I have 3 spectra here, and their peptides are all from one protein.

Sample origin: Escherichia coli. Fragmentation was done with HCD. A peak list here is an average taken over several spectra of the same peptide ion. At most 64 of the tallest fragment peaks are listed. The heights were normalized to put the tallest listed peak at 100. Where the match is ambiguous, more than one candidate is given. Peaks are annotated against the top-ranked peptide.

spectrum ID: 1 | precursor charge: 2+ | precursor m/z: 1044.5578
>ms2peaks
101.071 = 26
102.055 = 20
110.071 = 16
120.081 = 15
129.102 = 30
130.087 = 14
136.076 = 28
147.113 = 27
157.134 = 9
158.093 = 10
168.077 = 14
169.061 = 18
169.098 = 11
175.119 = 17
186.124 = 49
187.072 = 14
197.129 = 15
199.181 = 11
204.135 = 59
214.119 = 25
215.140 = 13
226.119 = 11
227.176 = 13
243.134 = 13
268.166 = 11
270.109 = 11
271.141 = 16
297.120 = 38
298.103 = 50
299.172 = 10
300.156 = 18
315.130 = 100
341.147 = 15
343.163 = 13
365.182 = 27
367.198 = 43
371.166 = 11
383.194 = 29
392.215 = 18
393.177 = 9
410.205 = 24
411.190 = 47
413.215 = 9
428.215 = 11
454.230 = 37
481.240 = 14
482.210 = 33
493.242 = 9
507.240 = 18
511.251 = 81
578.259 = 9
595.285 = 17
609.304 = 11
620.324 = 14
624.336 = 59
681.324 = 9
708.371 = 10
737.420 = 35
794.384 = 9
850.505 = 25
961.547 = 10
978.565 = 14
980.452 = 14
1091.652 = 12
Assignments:
- 147.11: y1+ +K
- 204.14: y2+ +G
- 367.20: y3+ +Y
- 454.23: y4+ +S
- 511.25: y5+ +G
- 624.34: y6+ +L
- 737.42: y7+ +L
- 850.51: y8+ +L
- 978.57: y9+ +Q
- 1091.65: y10+ +L
- 315.13: b3+ +QGE
- 428.22: b4+ +L
- 129.10: y1-H2O+
- 130.09: y1-NH3+
- 186.12: y2-H2O+
- 493.24: y5-H2O+
- 168.08: b2-H2O+
- 169.06: b2-NH3+
- 297.12: b3-H2O+
- 298.10: b3-NH3+
- 410.21: b4-H2O+
- 411.19: b4-NH3+
- 481.24: b5-H2O+
- 609.30: b6-H2O+
- 681.32: b7-NH3+
- 794.38: b8-H2O+
- 980.45: b10-NH3+
- 101.07: a1+
- 158.09: a2+
- 187.07: internal GE
- 199.18: internal LL-CO
- 215.14: internal EL-CO
- 227.18: internal LL
- 243.13: internal EL
- 271.14: internal AQA
- 299.17: internal NAL
- 300.16: internal GEL
- 371.17: internal ANNA
- 413.22: internal NNAL
- 102.06: imm(E)
- 136.08: imm(Y)
Peptide candidates:
1. QGELAQANNALQLLLGSYGK (very high, 99%)

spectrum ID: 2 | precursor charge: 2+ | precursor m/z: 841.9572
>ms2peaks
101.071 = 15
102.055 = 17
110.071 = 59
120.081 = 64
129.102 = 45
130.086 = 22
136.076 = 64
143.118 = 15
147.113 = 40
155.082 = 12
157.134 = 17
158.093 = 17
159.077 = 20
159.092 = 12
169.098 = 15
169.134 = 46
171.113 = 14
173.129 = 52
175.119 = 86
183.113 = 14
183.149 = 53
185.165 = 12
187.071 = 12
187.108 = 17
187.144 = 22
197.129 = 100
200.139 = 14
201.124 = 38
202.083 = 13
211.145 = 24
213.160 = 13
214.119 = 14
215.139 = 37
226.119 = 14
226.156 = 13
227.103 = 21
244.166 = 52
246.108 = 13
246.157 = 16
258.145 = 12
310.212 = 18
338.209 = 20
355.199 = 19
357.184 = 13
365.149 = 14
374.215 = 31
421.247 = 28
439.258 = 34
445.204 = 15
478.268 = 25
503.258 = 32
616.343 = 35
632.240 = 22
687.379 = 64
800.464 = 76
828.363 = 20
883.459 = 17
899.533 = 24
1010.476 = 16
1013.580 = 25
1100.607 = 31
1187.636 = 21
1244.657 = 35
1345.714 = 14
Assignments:
- 175.12: y1+ +R
- 246.16: y2+ +A
- 374.22: y3+ +Q
- 503.26: y4+ +E
- 616.34: y5+ +L
- 687.38: y6+ +A
- 800.46: y7+ +L
- 899.53: y8+ +V
- 1013.58: y9+ +N
- 1100.61: y10+ +S
- 1187.64: y11+ +S
- 1244.66: y12+ +G
- 1345.71: y13+ +T
- 338.21: b3+ +Q[-17.0265]LL
- 439.26: b4+ +T
- 883.46: b9+
- 158.09: y1-NH3+
- 421.25: b4-H2O+
- 478.27: b5-H2O+
- 197.13: a2+
- 310.21: a3+
- 159.08: internal TG
- 185.17: internal VL-CO
- 187.14: internal LT-CO
- 202.08: internal SN
- 213.16: internal VL
- 214.12: internal NV
- 215.14: internal LT
- 246.11: internal TGS
- 101.07: imm(Q)
- 102.06: imm(E)
Peptide candidates:
1. Q[-17.0265]LLTGSSNVLALEQAR (very high, 99%)

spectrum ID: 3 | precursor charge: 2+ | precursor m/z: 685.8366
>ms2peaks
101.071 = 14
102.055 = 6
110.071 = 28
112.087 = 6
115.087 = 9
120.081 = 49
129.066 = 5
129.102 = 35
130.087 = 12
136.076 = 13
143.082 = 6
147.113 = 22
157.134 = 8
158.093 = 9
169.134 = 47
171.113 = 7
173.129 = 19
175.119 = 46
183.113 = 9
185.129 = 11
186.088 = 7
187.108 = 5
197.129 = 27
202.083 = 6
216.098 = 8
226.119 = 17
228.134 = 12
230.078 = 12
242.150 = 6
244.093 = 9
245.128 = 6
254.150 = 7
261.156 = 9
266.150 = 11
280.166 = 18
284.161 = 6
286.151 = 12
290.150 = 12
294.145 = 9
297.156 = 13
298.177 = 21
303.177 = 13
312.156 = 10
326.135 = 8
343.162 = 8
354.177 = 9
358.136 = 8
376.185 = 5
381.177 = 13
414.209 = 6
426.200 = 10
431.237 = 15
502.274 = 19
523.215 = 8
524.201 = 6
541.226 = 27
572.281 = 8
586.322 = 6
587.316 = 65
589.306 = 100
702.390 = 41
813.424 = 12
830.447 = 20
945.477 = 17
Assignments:
- 175.12: y1+ +R
- 303.18: y2+ +Q
- 431.24: y3+ +Q
- 502.27: y4+ +A
- 589.31: y5+ +S
- 702.39: y6+ +I
- 830.45: y7+ +Q
- 945.48: y8+ +D
- 312.16: b3+ +Q[-17.0265]SL
- 426.20: b4+ +N
- 541.23: b5+ +D
- 158.09: y1-NH3+
- 286.15: y2-NH3+
- 414.21: y3-NH3+
- 572.28: y5-NH3+
- 813.42: y7-NH3+
- 294.15: b3-H2O+
- 523.22: b5-H2O+
- 524.20: b5-NH3+
- 284.16: a3+
- 343.16: internal LND
- 358.14: internal NDQ
- 101.07: imm(Q)
- 112.09: imm(R-NH3)
Peptide candidates:
1. Q[-17.0265]SLNDQISAQQR (very high, 99%)

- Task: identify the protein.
  Cation efflux system protein CusC (cusC, P77211).

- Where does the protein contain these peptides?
  QLLTGSSNVLALEQAR (203-218), QGELAQANNALQLLLGSYGK (232-251), QSLNDQISAQQR (385-396).

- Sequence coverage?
  Together they cover 48 out of 457 residues (11%).